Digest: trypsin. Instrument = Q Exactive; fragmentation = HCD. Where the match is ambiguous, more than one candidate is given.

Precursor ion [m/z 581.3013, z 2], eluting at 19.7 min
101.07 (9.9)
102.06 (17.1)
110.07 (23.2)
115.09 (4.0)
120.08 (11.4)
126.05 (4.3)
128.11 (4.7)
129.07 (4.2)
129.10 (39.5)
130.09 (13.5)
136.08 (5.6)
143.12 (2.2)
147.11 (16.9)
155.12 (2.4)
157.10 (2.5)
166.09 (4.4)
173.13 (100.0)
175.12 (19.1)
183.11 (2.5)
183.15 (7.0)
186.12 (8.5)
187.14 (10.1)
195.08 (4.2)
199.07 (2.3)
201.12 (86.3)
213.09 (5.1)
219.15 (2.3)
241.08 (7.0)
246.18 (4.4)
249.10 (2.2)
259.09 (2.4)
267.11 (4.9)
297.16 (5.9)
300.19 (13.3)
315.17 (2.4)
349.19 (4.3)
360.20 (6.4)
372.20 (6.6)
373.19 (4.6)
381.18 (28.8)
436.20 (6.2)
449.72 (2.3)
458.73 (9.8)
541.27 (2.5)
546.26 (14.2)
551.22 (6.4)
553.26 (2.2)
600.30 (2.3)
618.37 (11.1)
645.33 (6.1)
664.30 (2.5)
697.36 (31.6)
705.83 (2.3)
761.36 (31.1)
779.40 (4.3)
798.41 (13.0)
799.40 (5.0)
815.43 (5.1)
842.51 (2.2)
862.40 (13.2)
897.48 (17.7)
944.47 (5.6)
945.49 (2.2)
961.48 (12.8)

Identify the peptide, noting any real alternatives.
TVVTPLDM(ox)NR (prob. 99%)

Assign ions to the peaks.
175.12 [y1]; 436.20 [y3]; 551.22 [y4]; 761.36 [y6]; 381.18 [y6 2+]; 862.40 [y7]; 961.48 [y8]; 201.12 [b2]; 300.19 [b3]; 372.20 [y3-CH4SO]; 697.36 [y6-CH4SO]; 349.19 [y6-CH4SO 2+]; 798.41 [y7-CH4SO]; 897.48 [y8-CH4SO]; 183.11 [b2-H2O]; 173.13 [a2]

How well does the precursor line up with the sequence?
Against the calculated m/z of 581.3003, the error is +1.8 ppm.

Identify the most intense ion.
Identity of m/z 173.13: a2 - the first 2 residues (TV), charge 1+, minus CO.